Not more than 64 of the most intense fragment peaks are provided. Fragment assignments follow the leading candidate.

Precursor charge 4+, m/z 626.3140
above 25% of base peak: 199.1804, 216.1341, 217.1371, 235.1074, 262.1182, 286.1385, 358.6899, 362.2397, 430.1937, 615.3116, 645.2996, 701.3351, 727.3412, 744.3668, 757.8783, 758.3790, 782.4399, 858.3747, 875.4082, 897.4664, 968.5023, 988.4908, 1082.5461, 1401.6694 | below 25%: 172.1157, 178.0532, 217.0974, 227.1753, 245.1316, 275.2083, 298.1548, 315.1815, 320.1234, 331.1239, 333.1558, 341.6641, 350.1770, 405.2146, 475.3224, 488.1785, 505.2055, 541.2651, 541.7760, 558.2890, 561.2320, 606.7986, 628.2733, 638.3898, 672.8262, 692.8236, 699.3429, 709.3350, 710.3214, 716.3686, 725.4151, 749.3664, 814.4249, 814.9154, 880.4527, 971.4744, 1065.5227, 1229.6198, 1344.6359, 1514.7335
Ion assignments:
y2: 275.2083
y3: 362.2397
y4: 475.3224
y5: 638.3898
y6: 725.4151
y7: 782.4399
y8: 897.4664
y9: 968.5023
y10: 1082.5461
y10++: 541.7760
y11: 1229.6198
y11++: 615.3116
y12: 1344.6359
y12++: 672.8262
y13: 1401.6694
y13++: 701.3351
y14: 1514.7335
y14++: 757.8783
y15++: 814.4249
b2: 315.1815
b5: 645.2996
b6: 744.3668
b7: 875.4082
b8: 988.4908
y10-NH3: 1065.5227
y11-NH3++: 606.7986
y13-NH3++: 692.8236
y14-NH3++: 749.3664
b2-NH3: 298.1548
b5-NH3: 628.2733
b6-NH3: 727.3412
b7-NH3: 858.3747
b8-NH3: 971.4744
a6: 716.3686
int IL-CO: 199.1804
int SK: 216.1341
int MI-CO: 217.1371
int IL: 227.1753
int MI: 245.1316
int FN: 262.1182
int LGD: 286.1385
int GDF: 320.1234
int TDN: 331.1239
int FNA: 333.1558
int TDNV: 430.1937
y14++ M+1: 758.3790
ID: WKTDNVMILGDFNADGSYLSKK [99%]
Modifications: none
Chemical formula: C112H172N28O35S
Explained intensity: 86%
Cleavages seen: 17 of 21
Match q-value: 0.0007

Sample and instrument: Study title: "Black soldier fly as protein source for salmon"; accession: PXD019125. The biological material was derived from Salmo salar. The sample: material: skin mucus; time: 7 weeks of feeding. The protease here was trypsin. Instrument used: Q Exactive. Fragmentation used: HCD.